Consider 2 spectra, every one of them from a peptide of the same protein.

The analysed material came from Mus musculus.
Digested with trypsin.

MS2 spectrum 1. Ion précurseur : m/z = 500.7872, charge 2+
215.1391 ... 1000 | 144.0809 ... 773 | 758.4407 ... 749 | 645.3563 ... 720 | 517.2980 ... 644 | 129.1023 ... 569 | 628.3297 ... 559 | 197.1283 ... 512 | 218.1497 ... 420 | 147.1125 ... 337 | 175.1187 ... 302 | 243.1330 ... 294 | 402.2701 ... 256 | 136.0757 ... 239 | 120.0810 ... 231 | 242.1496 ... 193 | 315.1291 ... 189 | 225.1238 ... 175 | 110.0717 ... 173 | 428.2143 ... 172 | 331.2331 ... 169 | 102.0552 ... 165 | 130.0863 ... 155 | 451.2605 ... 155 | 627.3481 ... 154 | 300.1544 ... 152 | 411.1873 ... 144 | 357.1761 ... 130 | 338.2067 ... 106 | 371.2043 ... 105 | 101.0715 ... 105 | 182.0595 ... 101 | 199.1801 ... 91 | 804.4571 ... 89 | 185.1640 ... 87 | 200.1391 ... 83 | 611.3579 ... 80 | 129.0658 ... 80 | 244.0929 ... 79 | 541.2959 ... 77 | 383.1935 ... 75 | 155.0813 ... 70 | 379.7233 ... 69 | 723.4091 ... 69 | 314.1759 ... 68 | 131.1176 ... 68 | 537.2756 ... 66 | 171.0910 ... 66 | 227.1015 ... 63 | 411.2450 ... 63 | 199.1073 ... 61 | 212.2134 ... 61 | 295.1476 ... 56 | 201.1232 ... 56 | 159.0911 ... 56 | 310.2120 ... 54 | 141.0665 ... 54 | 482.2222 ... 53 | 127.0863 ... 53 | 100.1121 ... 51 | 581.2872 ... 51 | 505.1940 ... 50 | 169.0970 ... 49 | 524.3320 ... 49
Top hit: ELLQDALAK
Certainty: confident
Assignments: 147.1125 is y1 +K, 218.1497 is y2 +A, 331.2331 is y3 +L, 402.2701 is y4 +A, 517.2980 is y5 +D, 645.3563 is y6 +Q, 758.4407 is y7 +L, 379.7233 is y7 2+, 243.1330 is b2 +EL, 129.1023 is y1-H2O, 130.0863 is y1-NH3, 200.1391 is y2-H2O, 201.1232 is y2-NH3, 627.3481 is y6-H2O, 628.3297 is y6-NH3, 314.1759 is y6-H2O 2+, 225.1238 is b2-H2O, 338.2067 is b3-H2O, 581.2872 is b5-H2O, 102.0552 is a1, 215.1391 is a2, 242.1496 is internal LQ, 244.0929 is internal QD, 300.1544 is internal DAL, 315.1291 is internal QDA, 357.1761 is internal LQD, 428.2143 is internal LQDA, 101.0715 is imm(Q)

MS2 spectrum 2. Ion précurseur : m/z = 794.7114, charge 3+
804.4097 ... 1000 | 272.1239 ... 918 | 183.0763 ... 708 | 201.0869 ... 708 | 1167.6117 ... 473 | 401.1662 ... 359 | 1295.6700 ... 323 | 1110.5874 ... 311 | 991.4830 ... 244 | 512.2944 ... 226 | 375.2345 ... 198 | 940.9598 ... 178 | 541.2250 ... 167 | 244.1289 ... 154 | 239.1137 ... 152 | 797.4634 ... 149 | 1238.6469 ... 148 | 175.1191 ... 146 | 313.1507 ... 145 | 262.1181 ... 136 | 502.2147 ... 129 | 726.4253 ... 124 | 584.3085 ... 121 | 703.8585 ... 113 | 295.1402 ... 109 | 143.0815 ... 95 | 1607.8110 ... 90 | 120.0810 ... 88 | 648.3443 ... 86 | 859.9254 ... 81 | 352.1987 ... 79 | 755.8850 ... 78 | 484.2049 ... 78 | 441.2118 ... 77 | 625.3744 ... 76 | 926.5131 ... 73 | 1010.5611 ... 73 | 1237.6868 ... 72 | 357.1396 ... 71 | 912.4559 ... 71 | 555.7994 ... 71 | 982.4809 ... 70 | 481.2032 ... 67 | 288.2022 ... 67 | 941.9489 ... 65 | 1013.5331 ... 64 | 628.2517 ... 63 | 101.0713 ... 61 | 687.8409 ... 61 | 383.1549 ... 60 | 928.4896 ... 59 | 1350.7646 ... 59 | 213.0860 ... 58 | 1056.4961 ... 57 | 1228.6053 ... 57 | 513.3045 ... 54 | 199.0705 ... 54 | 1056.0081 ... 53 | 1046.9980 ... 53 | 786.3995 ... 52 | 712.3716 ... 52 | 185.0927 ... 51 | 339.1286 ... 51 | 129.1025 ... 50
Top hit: [Acetyl]-SAAETGSEPSQGAGPSEATLHSLR
Certainty: confident
Assignments: 175.1191 is y1 +R, 288.2022 is y2 +L, 375.2345 is y3 +S, 512.2944 is y4 +H, 625.3744 is y5 +L, 726.4253 is y6 +T, 797.4634 is y7 +A, 926.5131 is y8 +E, 1013.5331 is y9 +S, 1110.5874 is y10 +P, 555.7994 is y10 2+, 1167.6117 is y11 +G, 584.3085 is y11 2+, 1238.6469 is y12 +A, 1295.6700 is y13 +G, 648.3443 is y13 2+, 712.3716 is y14 2+ +Q, 755.8850 is y15 2+ +S, 1607.8110 is y16 +P, 804.4097 is y16 2+, 912.4559 is y18 2+ +SE, 940.9598 is y19 2+ +G, 991.4830 is y20 2+ +T, 1056.0081 is y21 2+ +E, 201.0869 is b2 +[Acetyl]-SA, 272.1239 is b3 +A, 401.1662 is b4 +E, 502.2147 is b5 +T, 703.8585 is y14-NH3 2+, 859.9254 is y17-H2O 2+, 982.4809 is y20-H2O 2+, 1046.9980 is y21-H2O 2+, 183.0763 is b2-H2O, 383.1549 is b4-H2O, 484.2049 is b5-H2O, 541.2250 is b6-H2O, 628.2517 is b7-H2O, 244.1289 is a3, 143.0815 is internal AA, 185.0927 is internal PS, 295.1402 is internal PSQ-H2O, 313.1507 is internal PSQ, 352.1987 is internal TLH, 441.2118 is internal PSQGA, 101.0713 is imm(Q)

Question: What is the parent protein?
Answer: Aldehyde dehydrogenase family 3 member B2 (Aldh3b2, E9Q3E1).

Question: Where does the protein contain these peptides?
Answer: SAAETGSEPSQGAGPSEATLHSLR (2-25), ELLQDALAK (55-63).

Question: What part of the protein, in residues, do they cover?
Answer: 33/479 residues (7%).